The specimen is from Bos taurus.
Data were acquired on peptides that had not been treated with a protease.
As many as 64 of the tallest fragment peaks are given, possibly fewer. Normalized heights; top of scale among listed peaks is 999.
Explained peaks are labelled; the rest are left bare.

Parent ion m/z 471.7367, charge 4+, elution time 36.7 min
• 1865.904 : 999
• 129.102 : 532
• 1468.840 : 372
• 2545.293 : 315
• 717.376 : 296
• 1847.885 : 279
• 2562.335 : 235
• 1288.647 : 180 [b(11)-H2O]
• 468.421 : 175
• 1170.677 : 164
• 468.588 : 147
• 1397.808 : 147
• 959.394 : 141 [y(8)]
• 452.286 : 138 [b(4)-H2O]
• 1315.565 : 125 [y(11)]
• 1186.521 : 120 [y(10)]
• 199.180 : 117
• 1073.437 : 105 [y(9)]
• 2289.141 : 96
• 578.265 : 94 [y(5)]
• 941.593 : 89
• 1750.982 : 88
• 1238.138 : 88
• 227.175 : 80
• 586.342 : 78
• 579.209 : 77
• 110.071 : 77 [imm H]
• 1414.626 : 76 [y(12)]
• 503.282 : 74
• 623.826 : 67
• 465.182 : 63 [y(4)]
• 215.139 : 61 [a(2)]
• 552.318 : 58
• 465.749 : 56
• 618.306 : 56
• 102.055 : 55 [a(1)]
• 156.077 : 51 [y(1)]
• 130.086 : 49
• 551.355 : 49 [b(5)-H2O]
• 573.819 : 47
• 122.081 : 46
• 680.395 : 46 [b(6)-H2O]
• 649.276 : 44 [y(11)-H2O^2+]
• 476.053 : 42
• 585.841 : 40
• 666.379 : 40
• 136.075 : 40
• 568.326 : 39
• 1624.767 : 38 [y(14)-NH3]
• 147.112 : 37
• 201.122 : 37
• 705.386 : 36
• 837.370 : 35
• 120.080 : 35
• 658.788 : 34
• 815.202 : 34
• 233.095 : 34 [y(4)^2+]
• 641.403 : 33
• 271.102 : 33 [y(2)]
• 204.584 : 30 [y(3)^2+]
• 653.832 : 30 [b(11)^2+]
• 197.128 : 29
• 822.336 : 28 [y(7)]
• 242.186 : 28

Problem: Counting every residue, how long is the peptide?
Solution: The peptide is 16 residues long.

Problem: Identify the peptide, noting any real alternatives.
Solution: EIKVVEINHEDLGHDH
Probability: 99%

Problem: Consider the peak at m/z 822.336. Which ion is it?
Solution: The ion observed at m/z 822.336 is y(7). It represents the last 7 residues (EDLGHDH), charge 1+.

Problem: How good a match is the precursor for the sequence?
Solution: The calculated m/z comes out at 471.7366, for an error of +0.2 ppm.

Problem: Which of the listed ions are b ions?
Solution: b11.